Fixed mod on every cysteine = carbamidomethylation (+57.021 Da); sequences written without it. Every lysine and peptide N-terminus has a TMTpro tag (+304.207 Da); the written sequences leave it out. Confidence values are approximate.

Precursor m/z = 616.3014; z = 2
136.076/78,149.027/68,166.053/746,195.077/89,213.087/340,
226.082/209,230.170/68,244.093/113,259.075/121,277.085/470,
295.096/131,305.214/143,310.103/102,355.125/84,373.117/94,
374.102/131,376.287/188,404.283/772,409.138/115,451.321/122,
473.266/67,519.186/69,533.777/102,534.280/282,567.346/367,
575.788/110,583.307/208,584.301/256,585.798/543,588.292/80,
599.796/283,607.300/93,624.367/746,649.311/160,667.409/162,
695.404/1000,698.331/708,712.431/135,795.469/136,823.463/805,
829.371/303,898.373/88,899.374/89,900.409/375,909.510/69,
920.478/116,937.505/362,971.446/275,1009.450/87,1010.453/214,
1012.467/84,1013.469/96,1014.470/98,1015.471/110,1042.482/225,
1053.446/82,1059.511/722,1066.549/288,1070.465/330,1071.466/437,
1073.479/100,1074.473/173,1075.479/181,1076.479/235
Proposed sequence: VYGAQNEM(+15.99)
Posterior probability: 0.99
Modified residues: oxidation on M8
Formula: C46[13C]7H83N11[15N]2O18S
Precursor mass error: +0.6 ppm
Matched intensity: 48%
Cleavages seen: 7 of 7
Protein match: DCC-interacting protein 13-beta (Appl2, Q8K3G9)
Position in protein: 47-54
Observed mass: 1230.588 Da
Annotated peaks: 166.053 y1, 295.096 y2, 409.138 y3, 404.283 b1, 567.346 b2, 624.367 b3, 695.404 b4, 823.463 b5, 937.505 b6, 1066.549 b7, 277.085 y2-H2O, 519.186 y4-H2O, 920.478 b6-NH3, 376.287 a1, 667.409 a4, 795.469 a5, 909.510 a6, 584.301 parent-CH4SO++, 607.300 parent-H2O++, 226.082 internal NE-H2O, 244.093 internal NE, 136.076 immonium Y, 305.214 cleaved tag

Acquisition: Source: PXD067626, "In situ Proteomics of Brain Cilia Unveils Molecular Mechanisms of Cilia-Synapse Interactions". Organism: Mus musculus. Sample conditions: extract: streptavidin-enriched biotinylated proteins; fraction: fraction 2. Peptides were produced with trypsin as the protease. For these spectra the fragmentation method was HCD.